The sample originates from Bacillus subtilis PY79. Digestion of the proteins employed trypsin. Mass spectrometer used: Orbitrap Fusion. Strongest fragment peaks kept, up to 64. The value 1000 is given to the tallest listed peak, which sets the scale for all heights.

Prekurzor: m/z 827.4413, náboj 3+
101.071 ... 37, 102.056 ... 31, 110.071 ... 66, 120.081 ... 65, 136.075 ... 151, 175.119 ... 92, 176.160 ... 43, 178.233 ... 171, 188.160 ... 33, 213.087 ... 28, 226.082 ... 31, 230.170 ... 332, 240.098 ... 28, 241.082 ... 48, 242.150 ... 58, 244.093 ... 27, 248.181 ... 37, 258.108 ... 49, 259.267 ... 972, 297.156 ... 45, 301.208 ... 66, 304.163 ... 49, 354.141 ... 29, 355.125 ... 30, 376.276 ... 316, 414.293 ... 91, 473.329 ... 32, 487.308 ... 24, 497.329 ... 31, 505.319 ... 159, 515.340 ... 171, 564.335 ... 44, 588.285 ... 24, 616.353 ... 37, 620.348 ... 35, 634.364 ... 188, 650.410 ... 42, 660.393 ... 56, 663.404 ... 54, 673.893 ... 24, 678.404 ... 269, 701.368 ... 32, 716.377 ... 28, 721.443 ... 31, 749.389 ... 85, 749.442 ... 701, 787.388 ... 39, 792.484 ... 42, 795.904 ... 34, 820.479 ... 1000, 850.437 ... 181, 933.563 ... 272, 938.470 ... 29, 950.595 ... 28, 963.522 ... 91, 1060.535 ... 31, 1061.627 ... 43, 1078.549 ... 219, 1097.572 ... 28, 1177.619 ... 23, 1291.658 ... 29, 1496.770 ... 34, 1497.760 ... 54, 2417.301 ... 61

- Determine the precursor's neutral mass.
  That works out to 2479.302 Da: (m/z − 1.00728) × 3.

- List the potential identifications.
  (tmt)-AITYAALQENVDLTNEEK(tmt) (prob. 90%)

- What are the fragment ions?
  y1+ 376.28
y2+ 505.32
y3+ 634.36
b1+ 301.21
b2+ 414.29
b3+ 515.34
b4+ 678.40
b5+ 749.44
b6+ 820.48
b7+ 933.56
b8+ 1061.63
y2-H2O+ 487.31
y3-H2O+ 616.35
y7-NH3+ 1060.54
b3-H2O+ 497.33
b4-H2O+ 660.39
a4+ 650.41
a5+ 721.44
a6+ 792.48
internal EN-H2O 226.08
internal QE-H2O 240.10
internal LQ 242.15
internal EN 244.09
internal QE 258.11
imm(Q) 101.07
imm(E) 102.06
imm(Y) 136.08
whole tag 230.17

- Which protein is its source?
  Cytidylate kinase (cmk, A3F449), residues 41 to 58.

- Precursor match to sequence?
  The theoretical value, m/z 827.4477, yields a relative error of -7.7 ppm.